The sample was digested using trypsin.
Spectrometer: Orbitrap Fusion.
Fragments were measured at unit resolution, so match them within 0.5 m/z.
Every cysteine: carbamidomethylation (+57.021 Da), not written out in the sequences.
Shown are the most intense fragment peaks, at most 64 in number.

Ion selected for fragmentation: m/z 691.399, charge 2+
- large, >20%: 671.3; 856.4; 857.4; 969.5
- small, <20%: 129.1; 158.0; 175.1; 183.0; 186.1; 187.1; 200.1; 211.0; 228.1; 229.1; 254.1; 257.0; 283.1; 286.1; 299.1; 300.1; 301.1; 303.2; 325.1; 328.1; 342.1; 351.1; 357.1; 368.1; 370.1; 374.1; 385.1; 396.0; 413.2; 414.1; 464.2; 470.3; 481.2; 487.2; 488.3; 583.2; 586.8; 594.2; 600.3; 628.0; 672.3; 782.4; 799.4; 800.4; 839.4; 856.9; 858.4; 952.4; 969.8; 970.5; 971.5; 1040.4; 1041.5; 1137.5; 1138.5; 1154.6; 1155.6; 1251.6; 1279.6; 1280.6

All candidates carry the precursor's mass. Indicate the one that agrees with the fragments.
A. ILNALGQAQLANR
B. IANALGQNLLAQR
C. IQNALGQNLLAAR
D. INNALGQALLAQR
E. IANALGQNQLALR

Option D: INNALGQALLAQR.

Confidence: 0.99
Peaks accounted for: y1-NH3 158.0 | y1 175.1 | a2 200.1 | b2-NH3 211.0 | b2 228.1 | y2-NH3 286.1 | y2 303.2 | b3-NH3 325.1 | b3 342.1 | y3-NH3 357.1 | y3 374.1 | a4 385.1 | b4-NH3 396.0 | b4 413.2 | b4 iso1 414.1 | y4-NH3 470.3 | y4 487.2 | y4 iso1 488.3 | b6 583.2 | y5 600.3 | y6 671.3 | y6 iso1 672.3 | y7 799.4 | y7 iso1 800.4 | y8-NH3 839.4 | y8 856.4 | y9-NH3 952.4 | y9 969.5 | y10 1040.4 | y10 iso1 1041.5 | y11-NH3 1137.5 | y11-NH3 iso1 1138.5 | y11 1154.6 | y11 iso1 1155.6 | y12-NH3 1251.6